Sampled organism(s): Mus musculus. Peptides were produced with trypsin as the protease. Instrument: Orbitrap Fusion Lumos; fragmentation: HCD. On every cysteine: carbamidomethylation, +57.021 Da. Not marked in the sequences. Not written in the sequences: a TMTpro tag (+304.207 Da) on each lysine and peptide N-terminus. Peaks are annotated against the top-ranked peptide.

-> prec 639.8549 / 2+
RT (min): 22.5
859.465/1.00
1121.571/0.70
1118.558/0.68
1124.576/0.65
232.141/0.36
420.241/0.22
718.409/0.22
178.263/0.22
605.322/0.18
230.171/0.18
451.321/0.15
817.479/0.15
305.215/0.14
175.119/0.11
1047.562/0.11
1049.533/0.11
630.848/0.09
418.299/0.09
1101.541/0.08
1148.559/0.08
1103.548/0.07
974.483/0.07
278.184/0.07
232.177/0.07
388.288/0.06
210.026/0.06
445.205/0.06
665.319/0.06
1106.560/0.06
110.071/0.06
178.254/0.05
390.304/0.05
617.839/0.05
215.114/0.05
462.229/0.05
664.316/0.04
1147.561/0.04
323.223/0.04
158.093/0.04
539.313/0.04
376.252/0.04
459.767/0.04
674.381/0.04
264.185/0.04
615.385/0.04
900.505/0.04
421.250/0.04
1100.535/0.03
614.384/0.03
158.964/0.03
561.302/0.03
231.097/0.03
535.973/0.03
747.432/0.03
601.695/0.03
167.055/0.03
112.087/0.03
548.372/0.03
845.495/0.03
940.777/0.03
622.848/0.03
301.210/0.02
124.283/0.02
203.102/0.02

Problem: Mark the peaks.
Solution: 859.465 is y8, 232.141 is y2, 420.241 is b1, 718.409 is b4, 605.322 is b3, 817.479 is b5, 305.215 is whole tag, 175.119 is y1, 1047.562 is b7, 630.848 is prec-H2O²⁺, 445.205 is y4-NH3, 215.114 is y2-NH3, 462.229 is y4, 158.093 is y1-NH3, 674.381 is y6, 900.505 is b6-H2O, 561.302 is y5, 112.087 is immonium R-NH3

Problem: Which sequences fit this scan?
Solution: DGQLVTEGR
Assignment confidence: 0.99